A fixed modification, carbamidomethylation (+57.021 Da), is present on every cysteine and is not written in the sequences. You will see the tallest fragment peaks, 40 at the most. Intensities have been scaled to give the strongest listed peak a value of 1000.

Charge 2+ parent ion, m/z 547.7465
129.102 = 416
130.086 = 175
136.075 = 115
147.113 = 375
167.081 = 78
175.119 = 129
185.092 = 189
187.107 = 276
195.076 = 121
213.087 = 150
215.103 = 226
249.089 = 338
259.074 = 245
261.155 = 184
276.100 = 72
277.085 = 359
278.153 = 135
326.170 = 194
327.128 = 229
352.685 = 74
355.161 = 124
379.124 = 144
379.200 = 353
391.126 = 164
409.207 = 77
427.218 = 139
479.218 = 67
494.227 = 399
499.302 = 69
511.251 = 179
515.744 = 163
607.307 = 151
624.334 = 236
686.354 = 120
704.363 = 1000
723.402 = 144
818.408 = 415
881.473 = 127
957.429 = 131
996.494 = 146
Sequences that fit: unknown

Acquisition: The sample: organism: microbial mat metagenome (Epsilon- and Gammaproteobacteria); material: filamentous microbial biofilm; setting: shallow-water marine gas vent, about 3 m depth; extract: total protein, Laemmli buffer and urea, in-gel trypsin digest; method: label-free nanoLC-MS/MS, C18, Q Exactive HF, data-dependent acquisition. The digestion used trypsin.